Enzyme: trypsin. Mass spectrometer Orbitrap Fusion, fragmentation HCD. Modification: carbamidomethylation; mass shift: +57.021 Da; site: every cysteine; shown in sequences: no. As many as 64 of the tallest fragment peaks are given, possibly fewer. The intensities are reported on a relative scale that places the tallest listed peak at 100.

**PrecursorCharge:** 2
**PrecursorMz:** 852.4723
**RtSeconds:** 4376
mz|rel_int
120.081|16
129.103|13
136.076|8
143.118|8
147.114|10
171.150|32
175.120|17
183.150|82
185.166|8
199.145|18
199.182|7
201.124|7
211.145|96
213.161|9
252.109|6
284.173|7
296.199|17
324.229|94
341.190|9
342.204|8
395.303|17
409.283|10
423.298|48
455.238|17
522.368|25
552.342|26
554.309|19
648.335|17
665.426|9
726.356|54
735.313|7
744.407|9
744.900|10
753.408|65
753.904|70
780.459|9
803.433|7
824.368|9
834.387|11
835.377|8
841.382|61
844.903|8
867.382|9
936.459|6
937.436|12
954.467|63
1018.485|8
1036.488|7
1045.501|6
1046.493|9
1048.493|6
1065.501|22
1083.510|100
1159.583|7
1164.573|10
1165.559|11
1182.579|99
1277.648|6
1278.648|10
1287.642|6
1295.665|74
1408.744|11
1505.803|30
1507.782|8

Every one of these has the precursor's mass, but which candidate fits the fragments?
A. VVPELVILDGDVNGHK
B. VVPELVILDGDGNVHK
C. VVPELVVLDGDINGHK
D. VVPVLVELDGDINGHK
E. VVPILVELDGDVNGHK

Best fit: E
Matched b and y ions per candidate: 13 for A, 11 for B, 9 for C, 9 for D and 19 for E.

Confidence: 99%
Fragment annotation:
147.114,y1
284.173,y2
341.190,y3
455.238,y4
554.309,y5
726.356,y7
841.382,y8
954.467,y9
1083.510,y10
1182.579,y11
1295.665,y12
648.335,y12++
1408.744,y13
1505.803,y14
753.408,y14++
199.145,b2
296.199,b3
409.283,b4
522.368,b5
129.103,y1-H2O
936.459,y9-H2O
937.436,y9-NH3
1065.501,y10-H2O
1164.573,y11-H2O
1165.559,y11-NH3
1277.648,y12-H2O
1278.648,y12-NH3
171.150,a2
183.150,internal-PI-CO
185.166,internal-LV-CO
211.145,internal-PI
213.161,internal-LV
324.229,internal-PIL
342.204,internal-LVE
423.298,internal-VPIL
552.342,internal-PILVE
665.426,internal-PILVEL
753.904,y14++ iso1